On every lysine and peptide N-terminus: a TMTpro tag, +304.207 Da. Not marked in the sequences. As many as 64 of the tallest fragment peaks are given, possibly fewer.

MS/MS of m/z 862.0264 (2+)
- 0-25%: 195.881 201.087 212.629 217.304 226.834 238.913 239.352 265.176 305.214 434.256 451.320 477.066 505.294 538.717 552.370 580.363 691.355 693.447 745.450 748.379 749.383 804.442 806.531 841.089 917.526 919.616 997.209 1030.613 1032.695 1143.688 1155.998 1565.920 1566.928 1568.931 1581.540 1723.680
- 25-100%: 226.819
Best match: EAADIILLEK - near certain, 99%
PTMs: only the fixed ones | Formula: C66[13C]14H137N13[15N]4O23 | Error: -2.4 ppm | Observed mass: 1722.038 Da
Peak identities: {"intact tag": 305.214, "b1": 434.256, "y1": 451.320, "b2": 505.294, "y2": 580.363, "b4": 691.355, "y3": 693.447, "b5": 804.442, "y4": 806.531, "b6": 917.526, "y5": 919.616, "b7": 1030.613, "y6": 1032.695, "b8": 1143.688}

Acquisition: Cleaved with trypsin. Which instrument? Orbitrap Fusion Lumos.